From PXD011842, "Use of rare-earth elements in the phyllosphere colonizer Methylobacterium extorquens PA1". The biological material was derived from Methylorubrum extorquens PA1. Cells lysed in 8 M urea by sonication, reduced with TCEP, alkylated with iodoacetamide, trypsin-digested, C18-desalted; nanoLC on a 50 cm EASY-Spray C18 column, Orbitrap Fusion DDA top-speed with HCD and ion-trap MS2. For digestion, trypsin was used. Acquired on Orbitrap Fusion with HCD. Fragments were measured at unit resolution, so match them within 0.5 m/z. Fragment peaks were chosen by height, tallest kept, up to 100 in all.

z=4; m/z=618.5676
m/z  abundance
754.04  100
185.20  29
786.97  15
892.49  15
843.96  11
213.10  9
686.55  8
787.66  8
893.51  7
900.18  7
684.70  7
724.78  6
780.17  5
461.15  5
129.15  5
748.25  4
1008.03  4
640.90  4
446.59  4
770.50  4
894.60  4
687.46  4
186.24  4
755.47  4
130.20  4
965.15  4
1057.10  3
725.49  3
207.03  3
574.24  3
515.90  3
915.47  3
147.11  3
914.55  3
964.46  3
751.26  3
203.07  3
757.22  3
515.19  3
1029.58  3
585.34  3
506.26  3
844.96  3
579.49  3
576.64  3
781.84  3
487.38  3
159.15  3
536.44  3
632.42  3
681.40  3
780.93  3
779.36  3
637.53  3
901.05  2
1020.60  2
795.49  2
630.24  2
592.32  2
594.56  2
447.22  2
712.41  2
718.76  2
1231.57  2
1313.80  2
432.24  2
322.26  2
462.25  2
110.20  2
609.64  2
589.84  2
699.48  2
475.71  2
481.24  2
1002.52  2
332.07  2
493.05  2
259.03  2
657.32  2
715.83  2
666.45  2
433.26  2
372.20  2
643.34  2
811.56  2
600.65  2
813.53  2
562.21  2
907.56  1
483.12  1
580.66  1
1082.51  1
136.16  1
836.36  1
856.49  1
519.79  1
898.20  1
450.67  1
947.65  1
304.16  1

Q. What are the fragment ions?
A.
147.11,y1
432.24,y3
632.42,y5
795.49,y6
892.49,y7
1029.58,y8
779.36,y14++
900.18,y16++
964.46,y17++
754.04,y20+++
786.97,y21+++
213.10,b2
914.55,b8
185.20,a2
686.55,y12++ or b13++
110.20,immonium H
159.15,immonium W
893.51,y7 isotope

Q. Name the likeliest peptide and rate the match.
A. IVSDEEIKGELASAHPYAEWVK
Probability: 0.99
Lower-ranked matches: n/a

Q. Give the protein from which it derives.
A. Glutamate synthase [NADPH] large chain (gltB, A0AAX3WCW4), residues 454 to 475 (not unique: other genes encoding it, 1).

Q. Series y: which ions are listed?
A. y1, y3, y5, y6, y7, y8, y14, y16, y17, y20 and y21.

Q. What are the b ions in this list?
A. b2 and b8.

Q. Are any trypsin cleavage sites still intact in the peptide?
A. 1, located after K8.